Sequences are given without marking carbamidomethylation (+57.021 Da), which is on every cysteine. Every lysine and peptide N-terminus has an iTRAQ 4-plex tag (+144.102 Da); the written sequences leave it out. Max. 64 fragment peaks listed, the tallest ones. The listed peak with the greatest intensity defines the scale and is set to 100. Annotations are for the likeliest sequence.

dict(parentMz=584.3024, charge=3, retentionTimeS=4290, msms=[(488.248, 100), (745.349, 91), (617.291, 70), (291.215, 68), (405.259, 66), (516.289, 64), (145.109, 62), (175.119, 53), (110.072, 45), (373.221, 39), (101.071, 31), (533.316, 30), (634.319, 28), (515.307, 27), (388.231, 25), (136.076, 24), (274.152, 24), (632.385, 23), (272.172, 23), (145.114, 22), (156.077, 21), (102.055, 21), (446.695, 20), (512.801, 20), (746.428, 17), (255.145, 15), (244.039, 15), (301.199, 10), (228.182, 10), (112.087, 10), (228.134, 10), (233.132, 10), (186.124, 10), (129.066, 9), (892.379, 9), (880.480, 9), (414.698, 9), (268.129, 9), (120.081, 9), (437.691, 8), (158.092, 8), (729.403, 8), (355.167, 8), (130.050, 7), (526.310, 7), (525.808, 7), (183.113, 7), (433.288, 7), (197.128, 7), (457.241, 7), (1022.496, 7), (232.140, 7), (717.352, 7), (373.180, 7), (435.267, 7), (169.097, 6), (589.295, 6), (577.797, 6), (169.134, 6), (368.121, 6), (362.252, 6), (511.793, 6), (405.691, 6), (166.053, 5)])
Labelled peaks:
ion	m/z
y1	291.215
y2	405.259
y3	533.316
y4	632.385
y5	746.428
b1	274.152
b2	373.221
b3	488.248
b4	617.291
b5	745.349
b6	892.379
y2-NH3	388.231
y3-H2O	515.307
y3-NH3	516.289
y5-NH3	729.403
a4	589.295
a5	717.352
internal LN	228.134
Q immonium	101.071
E immonium	102.055
cleaved tag	145.109
Peptide matches:
1. EVDEQM[Oxidation]LNVQNK	secure
Modified residues: oxidation on M6
Chemical formula: C67[13C]6H123N19[15N]2O26S
Monoisotopic mass: 1749.8811 Da
Precursor mass error: +2.4 ppm
Intensity explained: 60%
Bonds covered: 11 of 11
Observed mass: 1749.885 Da
Order taken from the database: none

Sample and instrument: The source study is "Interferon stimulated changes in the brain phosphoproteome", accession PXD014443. Sample species: Mus musculus. Conditions of this sample: material: primary astrocytes; extract: singly phosphorylated peptides; fraction: 2. The peptides result from digestion with trypsin. The measurements were made on Q Exactive.